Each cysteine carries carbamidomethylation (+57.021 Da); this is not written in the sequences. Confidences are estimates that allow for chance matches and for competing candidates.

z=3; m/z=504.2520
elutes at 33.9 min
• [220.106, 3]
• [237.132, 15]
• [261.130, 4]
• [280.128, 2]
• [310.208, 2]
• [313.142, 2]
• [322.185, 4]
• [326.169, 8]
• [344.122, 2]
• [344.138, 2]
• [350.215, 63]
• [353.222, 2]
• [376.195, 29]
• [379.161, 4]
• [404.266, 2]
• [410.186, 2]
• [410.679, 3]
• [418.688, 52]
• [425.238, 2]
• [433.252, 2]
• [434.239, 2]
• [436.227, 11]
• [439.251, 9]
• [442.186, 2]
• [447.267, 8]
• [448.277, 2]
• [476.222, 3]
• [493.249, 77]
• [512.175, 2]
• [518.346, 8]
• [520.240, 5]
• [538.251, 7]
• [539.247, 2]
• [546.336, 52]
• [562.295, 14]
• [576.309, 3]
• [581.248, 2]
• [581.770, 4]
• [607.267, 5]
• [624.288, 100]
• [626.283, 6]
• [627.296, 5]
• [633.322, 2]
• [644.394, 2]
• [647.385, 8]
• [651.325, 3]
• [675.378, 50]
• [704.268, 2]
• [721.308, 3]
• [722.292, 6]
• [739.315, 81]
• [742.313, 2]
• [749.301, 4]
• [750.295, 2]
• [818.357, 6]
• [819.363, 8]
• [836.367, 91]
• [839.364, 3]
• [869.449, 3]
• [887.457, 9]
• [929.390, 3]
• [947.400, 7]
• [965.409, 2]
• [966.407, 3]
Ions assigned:
- b2, 237.132
- internal-IPV, 310.208
- y2, 322.185
- internal-PVE, 326.169
- internal-PDM, 344.122
- b3, 350.215
- y7++, 418.688
- y3, 436.227
- internal-IPVE, 439.251
- b4, 447.267
- y4-NH3, 476.222
- y4, 493.249
- internal-PVEPD, 538.251
- b5, 546.336
- y5-NH3, 607.267
- y5, 624.288
- a6, 647.385
- b6, 675.378
- y6-H2O, 721.308
- y6-NH3, 722.292
- y6, 739.315
- y7-H2O, 818.357
- y7, 836.367
- b8-H2O, 869.449
- b8, 887.457
- y8-H2O, 947.400
- y8, 965.409
- y8 isotope, 966.407
Putative peptide: VHIPVEPDMGNFR (almost certain)
Molecular formula: C67H103N19O19S
Backbone bonds with an ion: 10 of 12
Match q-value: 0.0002
Taxon: Mycobacterium phage
Residues whose order the peaks leave open: V1-H2, F12-R13

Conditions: The biological material was derived from Mycobacterium phage Bxb1. Sample details: material: purified phage particles; extract: SDS lysate, S-trap tryptic digest. The protease here was trypsin. Measurements were performed with timsTOF Pro 2 as the instrument.